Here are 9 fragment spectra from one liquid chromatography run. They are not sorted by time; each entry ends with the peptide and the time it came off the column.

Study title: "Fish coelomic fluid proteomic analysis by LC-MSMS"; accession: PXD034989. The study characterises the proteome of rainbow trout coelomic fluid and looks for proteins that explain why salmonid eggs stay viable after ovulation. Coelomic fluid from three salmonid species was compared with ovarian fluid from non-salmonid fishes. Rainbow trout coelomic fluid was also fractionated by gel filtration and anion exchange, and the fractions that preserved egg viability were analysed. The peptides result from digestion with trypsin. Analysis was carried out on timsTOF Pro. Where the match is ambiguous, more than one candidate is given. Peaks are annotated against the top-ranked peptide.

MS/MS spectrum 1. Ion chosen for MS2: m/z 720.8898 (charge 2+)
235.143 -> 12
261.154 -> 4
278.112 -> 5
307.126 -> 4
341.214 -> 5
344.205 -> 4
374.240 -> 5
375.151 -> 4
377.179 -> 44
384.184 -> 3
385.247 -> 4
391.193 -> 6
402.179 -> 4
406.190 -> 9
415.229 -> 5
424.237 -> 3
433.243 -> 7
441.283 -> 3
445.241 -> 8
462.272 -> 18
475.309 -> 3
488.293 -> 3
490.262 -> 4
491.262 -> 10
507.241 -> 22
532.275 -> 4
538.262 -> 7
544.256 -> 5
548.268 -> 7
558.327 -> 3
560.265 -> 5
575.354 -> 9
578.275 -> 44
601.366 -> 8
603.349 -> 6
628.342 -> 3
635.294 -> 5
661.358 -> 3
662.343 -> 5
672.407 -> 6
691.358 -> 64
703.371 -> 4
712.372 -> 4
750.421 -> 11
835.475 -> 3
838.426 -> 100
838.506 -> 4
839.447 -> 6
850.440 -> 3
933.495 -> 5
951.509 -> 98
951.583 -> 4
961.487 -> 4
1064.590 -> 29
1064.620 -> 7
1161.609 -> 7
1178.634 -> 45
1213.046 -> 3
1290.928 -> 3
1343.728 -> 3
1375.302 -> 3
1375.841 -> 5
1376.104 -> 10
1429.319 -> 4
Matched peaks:
406.190 → y4
507.241 → y5 +T
578.275 → y6 +A
691.358 → y7 +L
838.426 → y8 +F
951.509 → y9 +L
1064.590 → y10 +I
1178.634 → y11 +N
377.179 → b3 +VYN
490.262 → b4 +I
603.349 → b5 +L
750.421 → b6 +F
560.265 → y6-H2O
933.495 → y9-H2O
1161.609 → y11-NH3
662.343 → y12-H2O^2
235.143 → a2
462.272 → a4
575.354 → a5
712.372 → precursor-NH3^2
278.112 → YN internal
341.214 → NIL internal
374.240 → ILF internal
375.151 → ATDS internal
391.193 → YNI internal
433.243 → FLAT internal
Best match: VYNILFLATDSGK (0.99)
Recorded at 78.9 min

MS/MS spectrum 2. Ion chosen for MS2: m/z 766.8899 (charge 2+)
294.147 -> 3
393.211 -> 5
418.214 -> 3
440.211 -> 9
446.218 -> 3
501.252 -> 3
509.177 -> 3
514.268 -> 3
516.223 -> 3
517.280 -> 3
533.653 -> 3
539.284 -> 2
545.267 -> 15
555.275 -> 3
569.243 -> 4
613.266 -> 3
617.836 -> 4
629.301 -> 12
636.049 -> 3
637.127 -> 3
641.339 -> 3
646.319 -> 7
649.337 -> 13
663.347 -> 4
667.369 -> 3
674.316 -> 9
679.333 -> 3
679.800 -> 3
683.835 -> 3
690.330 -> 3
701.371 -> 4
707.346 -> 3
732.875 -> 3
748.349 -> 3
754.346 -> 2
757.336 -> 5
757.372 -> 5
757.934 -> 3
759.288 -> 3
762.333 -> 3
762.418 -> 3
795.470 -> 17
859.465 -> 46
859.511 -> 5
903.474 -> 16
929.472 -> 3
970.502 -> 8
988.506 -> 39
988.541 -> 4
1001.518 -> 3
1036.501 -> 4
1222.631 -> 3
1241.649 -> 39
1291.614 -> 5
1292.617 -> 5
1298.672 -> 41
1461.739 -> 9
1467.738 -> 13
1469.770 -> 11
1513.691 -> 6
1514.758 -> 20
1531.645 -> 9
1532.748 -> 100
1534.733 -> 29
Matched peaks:
294.147 → y2 +M[+15.9949]K
393.211 → y3 +V
663.347 → y6 +GNV
762.418 → y7 +V
859.465 → y8 +P
988.506 → y9 +E
1241.649 → y12 +PGV
1298.672 → y13 +G
1461.739 → y14 +Y
545.267 → b6
674.316 → b7 +E
646.319 → y6-NH3
795.470 → y8-CH4SO
970.502 → y9-H2O
641.339 → y13-NH3^2
Best match: AYGPGVEPVGNVVM[+15.9949]K (0.99)
Recorded at 44.6 min

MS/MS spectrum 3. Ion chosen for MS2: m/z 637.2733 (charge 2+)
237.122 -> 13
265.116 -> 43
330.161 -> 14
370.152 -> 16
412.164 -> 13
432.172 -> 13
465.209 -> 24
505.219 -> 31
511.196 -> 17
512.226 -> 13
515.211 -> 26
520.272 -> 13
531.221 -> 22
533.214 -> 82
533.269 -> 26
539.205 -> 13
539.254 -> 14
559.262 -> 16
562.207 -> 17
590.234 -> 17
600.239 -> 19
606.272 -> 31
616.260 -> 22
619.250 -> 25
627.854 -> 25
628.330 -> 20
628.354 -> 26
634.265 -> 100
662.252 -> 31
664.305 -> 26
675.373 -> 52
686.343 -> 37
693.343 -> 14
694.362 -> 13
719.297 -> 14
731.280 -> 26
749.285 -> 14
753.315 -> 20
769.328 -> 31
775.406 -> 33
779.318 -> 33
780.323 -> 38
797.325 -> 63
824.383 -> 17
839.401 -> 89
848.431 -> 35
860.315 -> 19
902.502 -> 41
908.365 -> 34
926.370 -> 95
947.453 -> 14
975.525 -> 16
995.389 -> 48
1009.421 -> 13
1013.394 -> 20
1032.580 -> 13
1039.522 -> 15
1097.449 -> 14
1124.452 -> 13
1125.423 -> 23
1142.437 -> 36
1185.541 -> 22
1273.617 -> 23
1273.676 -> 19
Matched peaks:
1009.421 → y8
505.219 → y8^2
265.116 → b2 +TY
533.214 → b4 +MH
634.265 → b5 +T
797.325 → b6 +Y
926.370 → b7 +E
1013.394 → b8 +S
1142.437 → b9 +E
330.161 → y3-H2O
515.211 → b4-H2O
616.260 → b5-H2O
779.318 → b6-H2O
908.365 → b7-H2O
995.389 → b8-H2O
237.122 → a2
769.328 → a6
370.152 → MHT internal
Best match: TYMHTYESEI (0.99)
Recorded at 40.4 min

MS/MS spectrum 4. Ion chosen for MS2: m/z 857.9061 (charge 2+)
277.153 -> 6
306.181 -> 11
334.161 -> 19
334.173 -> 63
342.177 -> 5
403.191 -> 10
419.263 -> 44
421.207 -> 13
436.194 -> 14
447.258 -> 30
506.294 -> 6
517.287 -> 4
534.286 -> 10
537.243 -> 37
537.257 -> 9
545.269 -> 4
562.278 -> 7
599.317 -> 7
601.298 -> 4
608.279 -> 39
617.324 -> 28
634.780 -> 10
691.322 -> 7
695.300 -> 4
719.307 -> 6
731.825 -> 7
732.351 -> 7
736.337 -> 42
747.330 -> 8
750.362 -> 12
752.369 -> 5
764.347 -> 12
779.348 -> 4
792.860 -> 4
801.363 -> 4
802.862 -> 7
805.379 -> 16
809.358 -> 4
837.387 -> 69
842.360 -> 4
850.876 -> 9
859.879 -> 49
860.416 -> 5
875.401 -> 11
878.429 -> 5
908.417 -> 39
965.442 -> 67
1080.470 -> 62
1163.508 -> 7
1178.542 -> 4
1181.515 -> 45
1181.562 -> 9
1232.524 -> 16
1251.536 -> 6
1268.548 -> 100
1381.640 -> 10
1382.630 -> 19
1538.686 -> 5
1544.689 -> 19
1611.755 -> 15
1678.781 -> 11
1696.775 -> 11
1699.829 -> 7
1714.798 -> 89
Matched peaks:
436.194 → y3 +C[+57.0215]TR
537.243 → y4 +T
608.279 → y5 +A
736.337 → y6 +Q
837.387 → y7 +T
908.417 → y8 +A
965.442 → y9 +G
1080.470 → y10 +D
1181.515 → y11 +T
1268.548 → y12 +S
634.780 → y12^2
1381.640 → y13 +I
691.322 → y13^2
1544.689 → y14 +Y
801.363 → y15^2 +G
334.173 → b3 +IGY
447.258 → b4 +I
534.286 → b5 +S
750.362 → b7 +TD
878.429 → b9 +GA
719.307 → y6-NH3
1163.508 → y11-H2O
1251.536 → y12-NH3
764.347 → y14-NH3^2
792.860 → y15-NH3^2
617.324 → b6-H2O
732.351 → b7-H2O
860.416 → b9-H2O
306.181 → a3
419.263 → a4
506.294 → a5
1714.798 → precursor
277.153 → YI internal
421.207 → GYIS internal
Best match: IGYISTDGATQATC[+57.0215]TR (0.99)
Recorded at 37.9 min

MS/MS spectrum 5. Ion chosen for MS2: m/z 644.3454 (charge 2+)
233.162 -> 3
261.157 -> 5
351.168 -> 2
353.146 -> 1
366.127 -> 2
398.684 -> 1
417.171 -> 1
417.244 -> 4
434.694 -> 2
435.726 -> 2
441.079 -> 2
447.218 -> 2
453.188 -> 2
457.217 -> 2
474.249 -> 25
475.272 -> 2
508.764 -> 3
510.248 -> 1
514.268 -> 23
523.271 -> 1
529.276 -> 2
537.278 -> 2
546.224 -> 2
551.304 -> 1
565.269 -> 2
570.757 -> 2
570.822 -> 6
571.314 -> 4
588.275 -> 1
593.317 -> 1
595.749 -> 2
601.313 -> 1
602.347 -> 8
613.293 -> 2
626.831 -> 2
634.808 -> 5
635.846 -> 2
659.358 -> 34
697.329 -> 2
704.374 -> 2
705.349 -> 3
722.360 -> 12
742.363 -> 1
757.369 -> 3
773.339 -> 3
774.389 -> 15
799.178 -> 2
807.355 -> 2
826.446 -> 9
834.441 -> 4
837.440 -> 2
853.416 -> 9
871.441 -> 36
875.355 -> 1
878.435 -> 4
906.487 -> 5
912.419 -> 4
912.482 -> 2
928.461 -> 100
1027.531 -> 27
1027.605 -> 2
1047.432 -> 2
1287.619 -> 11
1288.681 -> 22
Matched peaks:
474.249 → y4
602.347 → y5 +K
659.358 → y6 +G
774.389 → y7 +D
871.441 → y8 +P
928.461 → y9 +G
1027.531 → y10 +V
514.268 → y10^2
570.822 → y11^2 +L
261.157 → b2 +FL
417.244 → b4 +VG
457.217 → y4-NH3
757.369 → y7-NH3
853.416 → y8-H2O
233.162 → a2
635.846 → precursor-NH3^2
Best match: FLVGPDGKPAMR (0.99)
Recorded at 37.2 min

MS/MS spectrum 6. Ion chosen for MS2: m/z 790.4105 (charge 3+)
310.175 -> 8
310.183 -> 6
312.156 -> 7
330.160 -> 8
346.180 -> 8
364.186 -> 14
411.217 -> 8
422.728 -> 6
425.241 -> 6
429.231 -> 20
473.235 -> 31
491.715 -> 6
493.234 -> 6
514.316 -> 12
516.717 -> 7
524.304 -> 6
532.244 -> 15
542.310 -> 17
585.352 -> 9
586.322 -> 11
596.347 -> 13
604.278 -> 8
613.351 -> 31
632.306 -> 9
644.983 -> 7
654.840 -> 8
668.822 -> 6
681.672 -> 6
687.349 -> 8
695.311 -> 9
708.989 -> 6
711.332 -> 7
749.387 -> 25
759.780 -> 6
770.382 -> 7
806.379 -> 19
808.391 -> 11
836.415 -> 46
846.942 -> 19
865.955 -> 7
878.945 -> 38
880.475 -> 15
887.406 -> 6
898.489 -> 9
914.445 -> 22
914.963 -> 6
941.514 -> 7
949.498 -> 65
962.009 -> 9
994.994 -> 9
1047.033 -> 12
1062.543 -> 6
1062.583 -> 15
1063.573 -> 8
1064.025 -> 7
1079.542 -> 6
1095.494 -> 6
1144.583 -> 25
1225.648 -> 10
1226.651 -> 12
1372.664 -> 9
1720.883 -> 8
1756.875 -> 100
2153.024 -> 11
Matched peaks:
310.175 → y2 +YK
473.235 → y3 +Y
586.322 → y4 +I
749.387 → y5 +Y
836.415 → y6 +S
949.498 → y7 +L
1062.583 → y8 +L
1225.648 → y9 +Y
1372.664 → y10 +M[+15.9949]
1756.875 → y14
878.945 → y14^2
429.231 → b4
542.310 → b5 +L
613.351 → b6 +A
898.489 → b9 +PST
1144.583 → b11 +VM[+15.9949]
846.942 → y14-CH4SO^2
962.009 → y16-H2O^2
411.217 → b4-H2O
524.304 → b5-H2O
880.475 → b9-H2O
364.186 → LSY internal
532.244 → PSTVM[+15.9949] internal
1226.651 → y9+i
Best match: LVESLAPSTVM[+15.9949]YLLSYIYYK (0.99)
Recorded at 99.2 min

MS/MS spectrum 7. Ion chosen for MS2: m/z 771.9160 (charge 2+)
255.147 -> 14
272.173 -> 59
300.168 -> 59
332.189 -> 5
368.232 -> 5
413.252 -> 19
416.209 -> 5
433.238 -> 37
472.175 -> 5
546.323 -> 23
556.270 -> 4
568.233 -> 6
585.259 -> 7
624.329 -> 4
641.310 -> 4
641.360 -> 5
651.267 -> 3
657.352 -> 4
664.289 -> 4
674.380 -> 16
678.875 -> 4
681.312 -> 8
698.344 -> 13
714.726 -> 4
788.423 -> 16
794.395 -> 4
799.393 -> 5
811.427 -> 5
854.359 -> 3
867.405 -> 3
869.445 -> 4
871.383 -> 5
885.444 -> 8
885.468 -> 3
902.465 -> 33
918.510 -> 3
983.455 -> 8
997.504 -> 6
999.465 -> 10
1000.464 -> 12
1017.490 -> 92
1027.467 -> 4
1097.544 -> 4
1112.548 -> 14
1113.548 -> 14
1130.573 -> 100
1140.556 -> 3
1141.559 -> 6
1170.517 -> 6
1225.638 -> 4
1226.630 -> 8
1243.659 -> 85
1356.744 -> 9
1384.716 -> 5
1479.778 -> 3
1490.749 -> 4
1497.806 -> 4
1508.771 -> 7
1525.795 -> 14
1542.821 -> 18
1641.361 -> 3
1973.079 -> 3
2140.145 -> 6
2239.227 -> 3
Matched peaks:
332.189 → y3 +NAK
433.238 → y4 +T
546.323 → y5 +I
674.380 → y6 +Q
788.423 → y7 +N
902.465 → y8 +N
1017.490 → y9 +D
1130.573 → y10 +L
1243.659 → y11 +I
1356.744 → y12 +L
678.875 → y12^2
300.168 → b2 +WL
413.252 → b3 +I
641.360 → b5 +LD
869.445 → b7 +NN
997.504 → b8 +Q
416.209 → y4-NH3
657.352 → y6-NH3
885.444 → y8-NH3
1000.464 → y9-NH3
1113.548 → y10-NH3
1225.638 → y11-H2O
1226.630 → y11-NH3
272.173 → a2
1542.821 → precursor
472.175 → DNNQ internal
Best match: WLILDNNQITNAK (0.99)
Recorded at 68.2 min

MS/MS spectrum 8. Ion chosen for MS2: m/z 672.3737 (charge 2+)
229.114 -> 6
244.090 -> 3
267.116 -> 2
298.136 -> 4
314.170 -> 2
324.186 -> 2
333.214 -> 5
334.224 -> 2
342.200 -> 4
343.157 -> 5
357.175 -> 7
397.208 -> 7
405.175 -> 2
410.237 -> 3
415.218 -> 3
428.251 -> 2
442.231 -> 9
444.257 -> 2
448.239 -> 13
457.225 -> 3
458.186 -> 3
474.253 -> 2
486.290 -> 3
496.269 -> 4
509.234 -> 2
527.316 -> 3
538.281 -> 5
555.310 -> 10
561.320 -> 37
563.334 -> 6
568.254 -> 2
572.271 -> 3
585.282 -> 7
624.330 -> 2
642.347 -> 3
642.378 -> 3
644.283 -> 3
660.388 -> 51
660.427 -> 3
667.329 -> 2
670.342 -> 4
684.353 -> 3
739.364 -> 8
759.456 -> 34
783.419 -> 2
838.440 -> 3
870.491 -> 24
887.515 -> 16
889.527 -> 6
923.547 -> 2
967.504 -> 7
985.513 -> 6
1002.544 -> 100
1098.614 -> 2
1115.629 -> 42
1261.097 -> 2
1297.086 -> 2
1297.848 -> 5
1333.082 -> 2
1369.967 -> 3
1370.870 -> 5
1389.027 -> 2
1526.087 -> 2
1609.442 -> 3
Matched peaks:
333.214 → y3 +SVK
448.239 → y4 +D
561.320 → y5 +L
660.388 → y6 +V
759.456 → y7 +V
887.515 → y8 +Q
444.257 → y8^2
1002.544 → y9 +D
1115.629 → y10 +I
229.114 → b2 +DI
342.200 → b3 +I
457.225 → b4 +D
585.282 → b5 +Q
684.353 → b6 +V
783.419 → b7 +V
642.378 → y6-H2O
870.491 → y8-NH3
985.513 → y9-NH3
1098.614 → y10-NH3
324.186 → b3-H2O
568.254 → b5-NH3
667.329 → b6-NH3
244.090 → DQ internal
343.157 → DQV internal
357.175 → IDQ internal
415.218 → VLDS internal
Best match: DIIDQVVLDSVK (0.99)
Recorded at 81.2 min

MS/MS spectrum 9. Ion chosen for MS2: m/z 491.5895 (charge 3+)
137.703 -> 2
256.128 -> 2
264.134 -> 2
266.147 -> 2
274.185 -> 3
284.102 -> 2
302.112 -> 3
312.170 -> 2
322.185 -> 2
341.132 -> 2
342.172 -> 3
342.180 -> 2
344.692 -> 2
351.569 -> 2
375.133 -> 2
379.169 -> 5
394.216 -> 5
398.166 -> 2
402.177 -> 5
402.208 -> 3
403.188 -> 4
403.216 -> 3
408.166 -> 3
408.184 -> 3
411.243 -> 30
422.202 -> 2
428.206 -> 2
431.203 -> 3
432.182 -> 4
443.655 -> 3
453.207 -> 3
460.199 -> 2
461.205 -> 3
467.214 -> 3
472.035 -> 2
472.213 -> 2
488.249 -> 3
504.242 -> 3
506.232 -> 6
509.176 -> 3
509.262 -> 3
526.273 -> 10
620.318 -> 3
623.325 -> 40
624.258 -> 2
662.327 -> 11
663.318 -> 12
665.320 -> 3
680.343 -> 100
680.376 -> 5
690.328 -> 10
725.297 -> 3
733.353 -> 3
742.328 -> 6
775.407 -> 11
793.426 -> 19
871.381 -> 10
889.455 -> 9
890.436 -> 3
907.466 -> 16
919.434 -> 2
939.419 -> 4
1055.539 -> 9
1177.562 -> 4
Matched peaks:
274.185 → y2 +VR
411.243 → y3 +H
526.273 → y4 +D
623.325 → y5 +P
312.170 → y5^2
907.466 → y8 +NIG
680.343 → b6
793.426 → b7 +I
394.216 → y3-NH3
889.455 → y8-H2O
890.436 → y8-NH3
662.327 → b6-H2O
663.318 → b6-NH3
775.407 → b7-H2O
Best match: FLGTFNIGPDHVR (0.99)
Recorded at 58.2 min